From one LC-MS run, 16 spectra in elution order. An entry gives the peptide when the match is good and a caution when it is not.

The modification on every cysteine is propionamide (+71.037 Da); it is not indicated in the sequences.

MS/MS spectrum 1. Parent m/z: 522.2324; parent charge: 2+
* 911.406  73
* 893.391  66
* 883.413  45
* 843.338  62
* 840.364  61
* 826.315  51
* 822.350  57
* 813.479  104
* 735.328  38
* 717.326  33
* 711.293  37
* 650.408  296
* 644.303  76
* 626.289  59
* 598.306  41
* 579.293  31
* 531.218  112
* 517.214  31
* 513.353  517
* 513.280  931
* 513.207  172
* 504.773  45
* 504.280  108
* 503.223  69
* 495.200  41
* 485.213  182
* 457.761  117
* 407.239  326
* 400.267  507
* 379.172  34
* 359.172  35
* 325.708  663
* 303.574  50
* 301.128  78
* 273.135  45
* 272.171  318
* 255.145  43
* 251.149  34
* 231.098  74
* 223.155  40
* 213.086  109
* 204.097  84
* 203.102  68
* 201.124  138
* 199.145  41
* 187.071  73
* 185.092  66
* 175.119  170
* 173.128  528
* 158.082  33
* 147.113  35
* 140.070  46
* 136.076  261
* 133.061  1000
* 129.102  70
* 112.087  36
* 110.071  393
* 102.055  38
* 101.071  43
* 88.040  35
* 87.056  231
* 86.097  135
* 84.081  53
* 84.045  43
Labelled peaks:
* 133.06 = y1+
* 204.10 = y2+
* 843.34 = y8+
* 201.12 = b2+
* 579.29 = b6+
* 840.36 = b8+
* 911.41 = b9+
* 187.07 = y2-NH3+
* 826.32 = y8-NH3+
* 735.33 = b7-H2O+
* 822.35 = b8-H2O+
* 893.39 = b9-H2O+
* 173.13 = a2+
* 883.41 = a9+
* 379.17 = int(GPHS)
* 86.10 = imm(L/I)
* 87.06 = imm(N)
* 110.07 = imm(H)
Peptide call: SLGPHSCSAN
ID confidence: 55%
Also possible: none

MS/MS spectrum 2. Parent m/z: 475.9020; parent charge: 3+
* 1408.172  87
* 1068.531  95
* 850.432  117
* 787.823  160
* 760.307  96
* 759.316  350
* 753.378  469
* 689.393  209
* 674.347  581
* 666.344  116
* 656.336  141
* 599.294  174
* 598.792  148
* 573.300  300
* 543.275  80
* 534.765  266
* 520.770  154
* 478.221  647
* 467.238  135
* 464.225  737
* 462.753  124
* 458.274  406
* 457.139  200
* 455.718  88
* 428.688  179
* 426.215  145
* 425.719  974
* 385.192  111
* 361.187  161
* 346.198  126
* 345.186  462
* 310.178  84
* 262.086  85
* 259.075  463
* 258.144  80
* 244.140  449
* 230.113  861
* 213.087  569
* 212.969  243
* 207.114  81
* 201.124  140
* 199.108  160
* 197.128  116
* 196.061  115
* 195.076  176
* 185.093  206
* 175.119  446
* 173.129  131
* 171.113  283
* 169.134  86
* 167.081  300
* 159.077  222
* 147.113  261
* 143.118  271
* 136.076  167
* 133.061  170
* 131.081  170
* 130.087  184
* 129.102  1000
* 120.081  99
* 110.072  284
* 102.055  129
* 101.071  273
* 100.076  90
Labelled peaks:
* 133.06 = y1+
* 230.11 = y2+
* 159.08 = b2+
* 759.32 = b7+
* 428.69 = b8++
* 478.22 = b9++
* 1068.53 = b10+
* 534.77 = b10++
* 598.79 = b11++
* 213.09 = y2-NH3+
* 131.08 = a2+
* 101.07 = imm(Q)
* 110.07 = imm(H)
* 599.29 = b11++ isotope
Peptide call: SANPHDHPVIQPN
ID confidence: 99%
Also possible: none
Molecular formula: C61H92N20O20; Error: +3.1 ppm; Explained intensity: 27%; Cleavages seen: 7 of 12; Order taken from the database: S1-A2, N3-H7

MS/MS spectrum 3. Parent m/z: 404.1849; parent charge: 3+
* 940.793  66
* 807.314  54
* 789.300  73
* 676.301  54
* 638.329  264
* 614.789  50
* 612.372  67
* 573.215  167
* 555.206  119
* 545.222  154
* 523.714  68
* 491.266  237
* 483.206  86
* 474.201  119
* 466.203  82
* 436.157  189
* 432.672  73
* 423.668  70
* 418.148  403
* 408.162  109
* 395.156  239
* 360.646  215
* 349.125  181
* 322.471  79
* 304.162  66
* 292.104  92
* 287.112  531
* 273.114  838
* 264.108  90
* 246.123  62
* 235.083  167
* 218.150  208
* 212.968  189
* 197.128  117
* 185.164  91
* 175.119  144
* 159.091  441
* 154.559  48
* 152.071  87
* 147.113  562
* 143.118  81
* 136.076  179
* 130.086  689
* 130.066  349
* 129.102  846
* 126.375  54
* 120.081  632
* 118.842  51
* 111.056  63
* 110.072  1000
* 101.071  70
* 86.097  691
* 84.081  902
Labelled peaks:
* 147.11 = y1+
* 218.15 = y2+
* 491.27 = y4+
* 638.33 = y5+
* 235.08 = b2+
* 292.10 = b3+
* 349.13 = b4+
* 436.16 = b5+
* 573.22 = b6+
* 287.11 = b6++
* 360.65 = b7++
* 807.31 = b8+
* 129.10 = y1-H2O+
* 130.09 = y1-NH3+
* 418.15 = b5-H2O+
* 555.21 = b6-H2O+
* 789.30 = b8-H2O+
* 395.16 = b8-H2O++
* 523.71 = b10-H2O++
* 264.11 = a3+
* 408.16 = a5+
* 545.22 = a6+
* 84.08 = imm(K-NH3)
* 110.07 = imm(H)
* 120.08 = imm(F)
* 159.09 = imm(W)
Peptide call: HN(-nh3)GGSHFSWAK
ID confidence: 70%
Also possible: none

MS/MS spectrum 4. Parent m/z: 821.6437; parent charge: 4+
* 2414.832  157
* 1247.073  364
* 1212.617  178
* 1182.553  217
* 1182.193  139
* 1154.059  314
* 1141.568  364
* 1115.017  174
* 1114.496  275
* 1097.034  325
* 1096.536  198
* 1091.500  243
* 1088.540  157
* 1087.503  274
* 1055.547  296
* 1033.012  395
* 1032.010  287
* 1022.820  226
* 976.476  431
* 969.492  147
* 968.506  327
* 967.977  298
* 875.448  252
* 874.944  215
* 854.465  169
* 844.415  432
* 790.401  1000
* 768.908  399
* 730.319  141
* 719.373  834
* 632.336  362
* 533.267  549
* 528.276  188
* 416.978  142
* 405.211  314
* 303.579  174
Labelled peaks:
* 405.21 = y3+
* 533.27 = y4+
* 632.34 = y5+
* 719.37 = y6+
* 790.40 = y7+
* 976.48 = y9+
* 1091.50 = y10+
* 1114.50 = y20++
* 1022.82 = y28+++
* 854.47 = b8+
* 968.51 = b9+
* 1055.55 = b10+
* 528.28 = b10++
* 768.91 = b14++
* 874.94 = b16++
* 967.98 = b18++
* 1032.01 = b19++
* 1096.54 = b20++
* 1154.06 = b21++
* 1182.55 = b22++
* 1247.07 = b23++
* 730.32 = y13-H2O++
* 875.45 = b16++ isotope
* 1097.03 = b20++ isotope
Peptide call: SESIRPALNSPVERPN(deam)GEQEDGEASVQTER isolated at M+1
ID confidence: 90%
Also possible: none
Molecular formula: C133H216N42O55; Explained intensity: 75%; Cleavages seen: 16 of 29; Order taken from the database: S1-E2, S3-L8, P11-R14, P15-N16, G17-E18, T28-R30

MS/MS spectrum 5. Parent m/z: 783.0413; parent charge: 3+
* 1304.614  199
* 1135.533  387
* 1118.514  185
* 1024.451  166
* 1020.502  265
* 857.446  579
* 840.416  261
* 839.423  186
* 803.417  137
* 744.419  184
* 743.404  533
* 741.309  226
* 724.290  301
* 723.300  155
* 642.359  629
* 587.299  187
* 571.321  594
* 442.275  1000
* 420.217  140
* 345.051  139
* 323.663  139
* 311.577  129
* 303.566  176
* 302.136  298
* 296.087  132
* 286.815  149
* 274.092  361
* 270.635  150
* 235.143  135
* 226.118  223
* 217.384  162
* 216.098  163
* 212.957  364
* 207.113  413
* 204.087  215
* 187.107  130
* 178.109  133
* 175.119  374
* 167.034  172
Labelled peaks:
* 175.12 = y1+
* 442.28 = y4+
* 571.32 = y5+
* 642.36 = y6+
* 743.40 = y7+
* 857.45 = y8+
* 1020.50 = y9+
* 1135.53 = y10+
* 741.31 = b7+
* 1024.45 = b10+
* 839.42 = y8-H2O+
* 840.42 = y8-NH3+
* 420.22 = y8-H2O++
* 1118.51 = y10-NH3+
* 1304.61 = y12-NH3+
* 723.30 = b7-H2O+
* 724.29 = b7-NH3+
* 187.11 = int(SV)
* 216.10 = int(NT)
* 226.12 = int(PQ)
* 302.14 = int(SVD)
Peptide call: GNTPQNEPSVSVDYNTAEPAVR isolated at M+2
ID confidence: 90%
Also possible: none
Molecular formula: C98H153N29O38; Explained intensity: 67%; Cleavages seen: 10 of 21; Order taken from the database: G1-E7, P8-V10, S11-V12, P19-V21

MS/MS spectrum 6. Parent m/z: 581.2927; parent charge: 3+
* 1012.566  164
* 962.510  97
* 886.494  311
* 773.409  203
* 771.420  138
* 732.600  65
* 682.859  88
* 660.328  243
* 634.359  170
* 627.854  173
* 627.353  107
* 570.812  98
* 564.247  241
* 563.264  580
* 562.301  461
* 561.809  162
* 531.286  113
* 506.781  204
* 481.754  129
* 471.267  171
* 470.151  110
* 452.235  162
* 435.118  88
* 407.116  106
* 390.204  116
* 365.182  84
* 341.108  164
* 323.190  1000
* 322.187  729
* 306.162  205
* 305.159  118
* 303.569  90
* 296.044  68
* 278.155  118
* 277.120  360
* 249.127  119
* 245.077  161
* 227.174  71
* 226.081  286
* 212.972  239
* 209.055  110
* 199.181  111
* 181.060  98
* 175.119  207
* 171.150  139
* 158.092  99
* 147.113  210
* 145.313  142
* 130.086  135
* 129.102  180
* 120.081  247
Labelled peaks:
* 147.11 = y1+
* 278.16 = y2+
* 365.18 = y3+
* 634.36 = y6+
* 771.42 = y7+
* 471.27 = y9++
* 1012.57 = y10+
* 506.78 = y10++
* 570.81 = y11++
* 627.35 = y12++
* 129.10 = y1-H2O+
* 130.09 = y1-NH3+
* 561.81 = y11-H2O++
* 562.30 = y11-NH3++
* 682.86 = y13-H2O++
* 226.08 = b2-H2O+
* 341.11 = b3-H2O+
* 470.15 = b4-H2O+
* 627.85 = y12++ isotope
Peptide call: ENDEIQAGIHGVLSMK isolated at M+1
ID confidence: 99%
Also possible: none
Molecular formula: C73H121N21O26S; Explained intensity: 32%; Cleavages seen: 9 of 15; Order taken from the database: E1-E4, G8-I9, G11-L13

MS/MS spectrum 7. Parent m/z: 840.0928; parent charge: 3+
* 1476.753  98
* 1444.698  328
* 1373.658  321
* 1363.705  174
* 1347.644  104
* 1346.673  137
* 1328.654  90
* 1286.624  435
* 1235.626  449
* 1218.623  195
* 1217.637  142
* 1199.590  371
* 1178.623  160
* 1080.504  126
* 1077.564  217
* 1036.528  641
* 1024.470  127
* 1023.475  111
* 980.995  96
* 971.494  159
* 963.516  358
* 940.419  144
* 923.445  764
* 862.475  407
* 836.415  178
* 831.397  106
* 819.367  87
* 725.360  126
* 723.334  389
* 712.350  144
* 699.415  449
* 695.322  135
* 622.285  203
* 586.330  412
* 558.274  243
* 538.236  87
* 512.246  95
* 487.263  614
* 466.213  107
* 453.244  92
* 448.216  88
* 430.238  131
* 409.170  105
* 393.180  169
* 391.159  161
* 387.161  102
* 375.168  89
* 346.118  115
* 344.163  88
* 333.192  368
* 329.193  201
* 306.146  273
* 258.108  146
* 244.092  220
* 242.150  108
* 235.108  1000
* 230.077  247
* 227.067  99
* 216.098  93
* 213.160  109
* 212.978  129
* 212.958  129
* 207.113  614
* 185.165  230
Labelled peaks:
* 329.19 = y3+
* 430.24 = y4+
* 487.26 = y5+
* 586.33 = y6+
* 699.42 = y7+
* 862.48 = y8+
* 963.52 = y9+
* 1077.56 = y10+
* 1178.62 = y11+
* 1235.63 = y12+
* 1363.71 = y13+
* 1476.75 = y14+
* 213.16 = b2+
* 558.27 = b5+
* 712.35 = b7+
* 940.42 = b9+
* 207.11 = y4-NH3++
* 1217.64 = y12-H2O+
* 1218.62 = y12-NH3+
* 1346.67 = y13-NH3+
* 923.45 = y18-NH3++
* 971.49 = y19-H2O++
* 695.32 = b7-NH3+
* 1023.48 = b10-H2O+
* 1024.47 = b10-NH3+
* 185.17 = a2+
* 216.10 = int(TN)
* 242.15 = int(LQ)
* 346.12 = int(GCN)
Peptide call: VLGCNPGPMTLQGTNTYLVGTGPR isolated at M+1
ID confidence: 99%
Also possible: none
Molecular formula: C108H177N31O34S2; Explained intensity: 49%; Cleavages seen: 16 of 23; Order taken from the database: V1-L2, G3-N5, P6-G7, P8-M9, G22-R24

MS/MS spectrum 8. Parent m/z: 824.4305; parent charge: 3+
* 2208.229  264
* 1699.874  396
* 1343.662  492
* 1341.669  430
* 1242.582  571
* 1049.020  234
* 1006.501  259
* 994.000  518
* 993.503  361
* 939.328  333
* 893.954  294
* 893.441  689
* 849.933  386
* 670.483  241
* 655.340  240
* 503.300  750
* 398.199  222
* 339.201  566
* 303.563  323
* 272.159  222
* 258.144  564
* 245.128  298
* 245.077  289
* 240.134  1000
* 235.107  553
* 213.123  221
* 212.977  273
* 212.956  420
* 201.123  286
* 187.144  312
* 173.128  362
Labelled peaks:
* 503.30 = y4+
* 1242.58 = y10+
* 849.93 = y14++
* 893.44 = y15++
* 993.50 = y17++
* 258.14 = b3+
* 1049.02 = y18-NH3++
* 240.13 = b3-H2O+
* 339.20 = b4-H2O+
* 173.13 = int(VT-CO)
* 201.12 = int(VT)
* 245.13 = int(PF)
* 994.00 = y17++ isotope
Peptide call: GVTVQTVSPFLVETNMTYPMKK isolated at M+1
ID confidence: 90%
Also possible: none
Molecular formula: C111H180N26O33S2; Explained intensity: 53%; Cleavages seen: 6 of 21; Order taken from the database: G1-T3, V4-Q5, T6-V7, P9-V12, E13-Y18, P19-K22

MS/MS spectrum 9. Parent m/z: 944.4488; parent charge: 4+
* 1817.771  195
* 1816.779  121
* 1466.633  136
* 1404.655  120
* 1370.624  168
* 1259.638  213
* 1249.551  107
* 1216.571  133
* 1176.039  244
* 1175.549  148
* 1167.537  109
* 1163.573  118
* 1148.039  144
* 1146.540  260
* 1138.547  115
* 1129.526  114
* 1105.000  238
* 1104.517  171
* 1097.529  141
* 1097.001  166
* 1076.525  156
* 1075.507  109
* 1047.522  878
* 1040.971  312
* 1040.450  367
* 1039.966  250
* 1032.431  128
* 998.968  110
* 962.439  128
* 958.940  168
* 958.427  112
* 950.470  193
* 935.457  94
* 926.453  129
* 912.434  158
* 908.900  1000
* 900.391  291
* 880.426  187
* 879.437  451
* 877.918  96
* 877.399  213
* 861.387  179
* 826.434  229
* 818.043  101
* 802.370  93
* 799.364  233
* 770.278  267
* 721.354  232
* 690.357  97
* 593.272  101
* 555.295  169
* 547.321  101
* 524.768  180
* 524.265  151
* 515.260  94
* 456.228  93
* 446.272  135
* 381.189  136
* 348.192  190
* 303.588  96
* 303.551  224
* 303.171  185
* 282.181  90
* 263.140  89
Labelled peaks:
* 446.27 = y4+
* 547.32 = y5+
* 721.35 = y6+
* 879.44 = y8+
* 950.47 = y9+
* 1047.52 = y10+
* 524.27 = y10++
* 1816.78 = y17+
* 908.90 = y17++
* 958.43 = y18++
* 1039.97 = y19++
* 1175.55 = y22++
* 348.19 = b3+
* 1146.54 = b10+
* 1259.64 = b11+
* 515.26 = y10-H2O++
* 900.39 = y17-NH3++
* 1129.53 = b10-NH3+
* 263.14 = int(YV)
* 456.23 = int(PLMN)
* 555.30 = int(PLMNV)
* 524.77 = y10++ isotope
* 1817.77 = y17+ isotope
Peptide call: ALYPLMNVEDLYGTLYVPHDGTM(ox)DPAGTCTSLAR isolated at M+3
ID confidence: 80%
Also possible: none

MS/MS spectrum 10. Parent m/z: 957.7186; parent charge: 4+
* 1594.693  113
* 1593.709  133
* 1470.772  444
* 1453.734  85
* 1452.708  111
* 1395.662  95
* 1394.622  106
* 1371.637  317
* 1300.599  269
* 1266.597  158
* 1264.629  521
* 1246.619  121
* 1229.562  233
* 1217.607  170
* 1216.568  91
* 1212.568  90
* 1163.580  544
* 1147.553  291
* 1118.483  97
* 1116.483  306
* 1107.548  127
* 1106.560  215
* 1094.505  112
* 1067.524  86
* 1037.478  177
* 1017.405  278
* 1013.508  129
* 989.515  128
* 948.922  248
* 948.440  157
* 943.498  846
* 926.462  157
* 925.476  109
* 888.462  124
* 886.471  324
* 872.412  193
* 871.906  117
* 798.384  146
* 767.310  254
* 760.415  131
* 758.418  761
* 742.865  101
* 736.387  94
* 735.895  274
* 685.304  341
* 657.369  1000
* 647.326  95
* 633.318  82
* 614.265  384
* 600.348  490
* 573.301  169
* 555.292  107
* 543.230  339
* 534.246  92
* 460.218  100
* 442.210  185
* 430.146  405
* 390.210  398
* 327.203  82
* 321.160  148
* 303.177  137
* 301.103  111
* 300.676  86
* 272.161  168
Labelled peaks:
* 303.18 = y2+
* 390.21 = y3+
* 600.35 = y5+
* 300.68 = y5++
* 657.37 = y6+
* 758.42 = y7+
* 886.47 = y8+
* 943.50 = y9+
* 1106.56 = y10+
* 1163.58 = y11+
* 1264.63 = y12+
* 1452.71 = y26++
* 272.16 = b3+
* 460.22 = b5+
* 573.30 = b6+
* 1394.62 = b13+
* 925.48 = y9-H2O+
* 926.46 = y9-NH3+
* 1246.62 = y12-H2O+
* 1067.52 = y19-NH3++
* 442.21 = b5-H2O+
* 555.29 = b6-H2O+
Peptide call: LSAMGLGYEDIDEIAPHIVYCSITGYGQTGPLSQR isolated at M+2
ID confidence: 90%
Also possible: none
Molecular formula: C168H261N43O55S2; Explained intensity: 46%; Cleavages seen: 15 of 34; Order taken from the database: L1-A3, M4-G5, G7-E9, D10-E13, I14-I23, P31-L32, Q34-R35

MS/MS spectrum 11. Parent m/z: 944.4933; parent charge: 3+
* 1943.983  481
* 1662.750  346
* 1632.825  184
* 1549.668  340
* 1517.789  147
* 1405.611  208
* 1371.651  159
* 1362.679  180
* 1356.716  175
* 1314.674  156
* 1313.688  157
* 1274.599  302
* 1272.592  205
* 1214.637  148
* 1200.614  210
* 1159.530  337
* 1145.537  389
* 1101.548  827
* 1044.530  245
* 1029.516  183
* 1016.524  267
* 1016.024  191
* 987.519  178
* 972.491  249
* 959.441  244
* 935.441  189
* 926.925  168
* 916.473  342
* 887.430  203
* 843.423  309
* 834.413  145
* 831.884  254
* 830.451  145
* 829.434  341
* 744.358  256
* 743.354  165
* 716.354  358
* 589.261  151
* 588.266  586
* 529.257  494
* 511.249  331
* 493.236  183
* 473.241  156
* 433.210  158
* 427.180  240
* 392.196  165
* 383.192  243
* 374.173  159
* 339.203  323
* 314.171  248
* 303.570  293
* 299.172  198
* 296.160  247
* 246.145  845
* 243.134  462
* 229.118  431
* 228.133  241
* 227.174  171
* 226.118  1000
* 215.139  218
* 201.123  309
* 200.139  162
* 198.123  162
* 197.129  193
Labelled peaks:
* 392.20 = y3+
* 529.26 = y4+
* 1145.54 = y9+
* 1274.60 = y10+
* 1405.61 = y11+
* 1549.67 = y13+
* 1662.75 = y14+
* 831.88 = y14++
* 200.14 = b2+
* 935.44 = y16-H2O++
Peptide call: AKSLLLTTIPQIGSMEWSETLHNMK isolated at M+3
ID confidence: 55%
Also possible: AKSLLLTTIPQ(deam)IGSMEWSETLHNMK isolated at M+2 [20%]

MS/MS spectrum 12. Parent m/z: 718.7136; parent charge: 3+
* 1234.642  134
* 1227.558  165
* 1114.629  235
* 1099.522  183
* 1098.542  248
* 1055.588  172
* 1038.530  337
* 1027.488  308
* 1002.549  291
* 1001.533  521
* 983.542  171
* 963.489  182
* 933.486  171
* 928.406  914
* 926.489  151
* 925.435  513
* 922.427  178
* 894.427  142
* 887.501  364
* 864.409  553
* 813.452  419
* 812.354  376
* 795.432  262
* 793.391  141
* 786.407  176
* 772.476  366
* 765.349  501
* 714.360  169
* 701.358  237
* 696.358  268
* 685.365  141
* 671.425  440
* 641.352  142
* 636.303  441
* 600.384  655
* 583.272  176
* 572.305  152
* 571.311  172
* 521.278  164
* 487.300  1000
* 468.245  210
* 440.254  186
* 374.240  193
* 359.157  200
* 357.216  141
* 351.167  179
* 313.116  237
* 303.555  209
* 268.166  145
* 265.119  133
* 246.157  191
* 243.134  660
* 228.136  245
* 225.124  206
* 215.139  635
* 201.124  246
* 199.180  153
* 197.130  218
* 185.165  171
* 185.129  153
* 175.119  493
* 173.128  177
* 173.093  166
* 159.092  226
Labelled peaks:
* 175.12 = y1+
* 246.16 = y2+
* 487.30 = y5+
* 600.38 = y6+
* 671.43 = y7+
* 772.48 = y8+
* 887.50 = y9+
* 1001.53 = y10+
* 1114.63 = y11+
* 812.35 = b7+
* 925.44 = b8+
* 1038.53 = b9+
* 983.54 = y10-H2O+
Peptide call: NPDNLEELLLNDTALGALAR isolated at M+2
ID confidence: 99%
Also possible: none
Molecular formula: C92H154N26O33; Explained intensity: 31%; Cleavages seen: 11 of 19; Order taken from the database: N1-E7, G16-L18

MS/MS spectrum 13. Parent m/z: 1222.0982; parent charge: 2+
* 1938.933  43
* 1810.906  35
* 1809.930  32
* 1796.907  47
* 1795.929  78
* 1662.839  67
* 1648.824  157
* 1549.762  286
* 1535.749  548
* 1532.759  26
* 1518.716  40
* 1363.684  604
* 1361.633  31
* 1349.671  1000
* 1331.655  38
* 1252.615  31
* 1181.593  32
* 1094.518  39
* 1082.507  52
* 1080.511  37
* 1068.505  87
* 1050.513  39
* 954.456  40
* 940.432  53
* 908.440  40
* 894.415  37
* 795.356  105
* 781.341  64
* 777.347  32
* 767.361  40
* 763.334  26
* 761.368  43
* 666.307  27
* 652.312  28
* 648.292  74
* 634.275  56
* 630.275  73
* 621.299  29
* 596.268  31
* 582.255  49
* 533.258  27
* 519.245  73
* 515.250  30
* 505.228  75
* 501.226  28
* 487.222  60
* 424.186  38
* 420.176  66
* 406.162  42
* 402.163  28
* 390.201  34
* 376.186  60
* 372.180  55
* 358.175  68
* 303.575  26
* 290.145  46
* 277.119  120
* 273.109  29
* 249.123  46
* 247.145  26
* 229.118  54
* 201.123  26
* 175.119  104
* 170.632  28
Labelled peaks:
* 175.12 = y1+
* 290.15 = y2+
* 582.26 = y4+
* 940.43 = y8+
* 1068.51 = y9+
* 1181.59 = y10+
* 1252.62 = y11+
* 1349.67 = y12+
* 1535.75 = y13+
* 1648.82 = y14+
* 1938.93 = y16+
* 277.12 = b2+
* 376.19 = b3+
* 505.23 = b4+
* 648.29 = b5+
* 795.36 = b6+
* 908.44 = b7+
* 1094.52 = b8+
* 402.16 = y3-NH3+
* 1331.66 = y12-H2O+
* 1518.72 = y13-NH3+
* 358.18 = b3-H2O+
* 487.22 = b4-H2O+
* 630.28 = b5-H2O+
* 777.35 = b6-H2O+
* 249.12 = a2+
* 767.36 = a6+
* 201.12 = int(VE-CO)
* 229.12 = int(VE)
* 247.15 = int(FV)
* 273.11 = int(EE(me))
* 420.18 = int(EE(me)F)
* 519.25 = int(FVEE(me))
* 533.26 = int(EE(me)FI)
Peptide call: EFVEE(me)FIWPAIQSSALYEDR
ID confidence: 80%
Also possible: EFVE(me)EFIWPAIQSSALYEDR [10%]

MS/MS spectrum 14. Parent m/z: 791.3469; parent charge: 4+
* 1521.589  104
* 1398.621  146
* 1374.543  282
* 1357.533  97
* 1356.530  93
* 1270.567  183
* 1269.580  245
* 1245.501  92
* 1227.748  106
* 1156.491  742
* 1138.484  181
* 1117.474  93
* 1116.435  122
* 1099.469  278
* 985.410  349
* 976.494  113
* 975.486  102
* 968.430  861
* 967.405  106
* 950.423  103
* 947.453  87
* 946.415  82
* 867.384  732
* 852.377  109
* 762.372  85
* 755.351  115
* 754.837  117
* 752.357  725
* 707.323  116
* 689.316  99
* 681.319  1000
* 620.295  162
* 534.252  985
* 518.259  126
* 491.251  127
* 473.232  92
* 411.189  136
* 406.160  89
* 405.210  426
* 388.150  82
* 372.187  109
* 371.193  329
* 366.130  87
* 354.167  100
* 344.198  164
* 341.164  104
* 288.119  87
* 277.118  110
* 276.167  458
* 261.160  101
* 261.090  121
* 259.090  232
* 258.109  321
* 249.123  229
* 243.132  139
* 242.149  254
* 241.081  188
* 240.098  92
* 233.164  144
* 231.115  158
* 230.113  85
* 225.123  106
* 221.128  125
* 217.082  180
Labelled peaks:
* 276.17 = y2+
* 405.21 = y3+
* 534.25 = y4+
* 681.32 = y5+
* 341.16 = y5++
* 752.36 = y6+
* 867.38 = y7+
* 968.43 = y8+
* 1099.47 = y9+
* 1156.49 = y10+
* 1269.58 = y11+
* 1398.62 = y12+
* 249.12 = b2+
* 491.25 = b4+
* 620.30 = b5+
* 707.32 = b6+
* 985.41 = b8+
* 1245.50 = b10+
* 1374.54 = b11+
* 950.42 = y8-H2O+
* 1138.48 = y10-H2O+
* 754.84 = y13-H2O++
* 231.12 = b2-H2O+
* 344.20 = b3-H2O+
* 689.32 = b6-H2O+
* 852.38 = b7-H2O+
* 967.41 = b8-H2O+
* 1356.53 = b11-H2O+
* 221.13 = a2+
* 217.08 = int(ES)
* 225.12 = int(LE-H2O)
* 230.11 = int(QE-CO)
* 233.16 = int(FL-CO)
* 240.10 = int(QE-H2O)
* 242.15 = int(LQ)
* 243.13 = int(LE)
* 258.11 = int(QE)
* 261.09 = int(ME)
* 261.16 = int(FL)
* 277.12 = int(EF)
* 288.12 = int(TDA)
* 366.13 = int(SYD)
* 371.19 = int(LQE)
* 388.15 = int(EEF-H2O)
* 406.16 = int(EEF)
* 518.26 = int(EFLQ)
* 1357.53 = b11-H2O+ isotope
Peptide call: FTLEESYDMEEFLQELGMTDAFEETR isolated at M+2
ID confidence: 98%
Also possible: none
Molecular formula: C138H202N30O51S2; Explained intensity: 85%; Cleavages seen: 18 of 25; Order taken from the database: F1-T2, L3-E4, Y7-D8, M9-E10, F12-Q14, T25-R26

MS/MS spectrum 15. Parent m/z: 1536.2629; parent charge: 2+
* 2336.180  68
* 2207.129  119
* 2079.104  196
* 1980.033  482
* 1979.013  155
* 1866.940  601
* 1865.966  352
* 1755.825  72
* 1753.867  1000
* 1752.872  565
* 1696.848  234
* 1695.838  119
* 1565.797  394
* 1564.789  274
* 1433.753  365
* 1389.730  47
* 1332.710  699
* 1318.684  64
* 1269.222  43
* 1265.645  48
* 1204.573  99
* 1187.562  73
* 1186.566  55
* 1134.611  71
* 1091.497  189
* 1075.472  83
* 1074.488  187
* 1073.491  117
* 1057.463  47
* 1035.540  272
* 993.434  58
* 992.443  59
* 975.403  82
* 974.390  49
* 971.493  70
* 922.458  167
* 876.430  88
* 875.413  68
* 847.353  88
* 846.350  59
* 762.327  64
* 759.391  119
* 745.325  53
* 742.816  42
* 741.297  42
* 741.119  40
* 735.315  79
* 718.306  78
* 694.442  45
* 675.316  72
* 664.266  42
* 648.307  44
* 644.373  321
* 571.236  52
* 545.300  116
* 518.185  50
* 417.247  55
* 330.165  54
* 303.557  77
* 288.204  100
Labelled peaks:
* 288.20 = y2+
* 417.25 = y3+
* 545.30 = y4+
* 644.37 = y5+
* 759.39 = y6+
* 922.46 = y7+
* 1035.54 = y8+
* 1134.61 = y9+
* 1332.71 = y11+
* 1433.75 = y12+
* 1564.79 = y13+
* 1695.84 = y14+
* 1752.87 = y15+
* 1865.97 = y16+
* 1979.01 = y17+
* 330.17 = b3+
* 992.44 = b9+
* 1091.50 = b10+
* 1204.57 = b11+
* 1318.68 = y23-NH3++
* 571.24 = b6-NH3+
* 718.31 = b7-NH3+
* 846.35 = b8-H2O+
* 847.35 = b8-NH3+
* 975.40 = b9-NH3+
* 1073.49 = b10-H2O+
* 1074.49 = b10-NH3+
* 1186.57 = b11-H2O+
* 1187.56 = b11-NH3+
* 1565.80 = y13+ isotope
* 1696.85 = y14+ isotope
* 1753.87 = y15+ isotope
* 1980.03 = y17+ isotope
Peptide call: SELSGNFEQVILGMMTPTVLYDVQELR isolated at M+2
ID confidence: 99%
Also possible: none
Molecular formula: C135H217N33O44S2; Explained intensity: 75%; Cleavages seen: 17 of 26; Order taken from the database: S1-L3, S4-Q9, P17-T18, L26-R27

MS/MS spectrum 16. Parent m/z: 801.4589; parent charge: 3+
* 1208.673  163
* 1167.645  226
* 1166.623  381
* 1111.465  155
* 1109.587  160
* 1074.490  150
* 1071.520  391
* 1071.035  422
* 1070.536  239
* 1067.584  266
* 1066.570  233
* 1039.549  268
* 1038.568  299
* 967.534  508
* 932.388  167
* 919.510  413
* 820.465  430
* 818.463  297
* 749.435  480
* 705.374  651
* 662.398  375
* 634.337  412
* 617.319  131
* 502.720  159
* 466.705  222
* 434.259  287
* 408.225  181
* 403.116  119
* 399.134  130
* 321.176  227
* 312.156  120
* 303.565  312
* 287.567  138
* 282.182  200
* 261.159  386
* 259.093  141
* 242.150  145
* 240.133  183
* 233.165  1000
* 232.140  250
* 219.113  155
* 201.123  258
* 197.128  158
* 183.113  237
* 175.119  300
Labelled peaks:
* 175.12 = y1+
* 232.14 = y2+
* 662.40 = y6+
* 749.44 = y7+
* 820.47 = y8+
* 967.53 = y9+
* 1038.57 = y10+
* 1166.62 = y12+
* 201.12 = b2+
* 183.11 = b2-H2O+
* 282.18 = b3-H2O+
* 240.13 = int(PAA)
* 242.15 = int(ALG)
Peptide call: ISVPAALALGSAALGAAFASGLFLGR isolated at M+1
ID confidence: 90%
Also possible: none
Molecular formula: C111H181N29O30; Explained intensity: 32%; Cleavages seen: 9 of 25; Order taken from the database: I1-S2, V3-L14, G15-A16, G21-L24

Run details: The origin of the sample is Bos taurus. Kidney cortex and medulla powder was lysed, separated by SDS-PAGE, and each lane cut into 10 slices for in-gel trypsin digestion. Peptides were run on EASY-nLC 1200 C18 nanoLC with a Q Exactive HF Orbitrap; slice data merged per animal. Conditions of this sample: strain: German Holstein; material: kidney cortex and medulla; medium: total mixed ration, 15% crude protein. Digestion: trypsin. Mass spectrometer used: Q Exactive HF.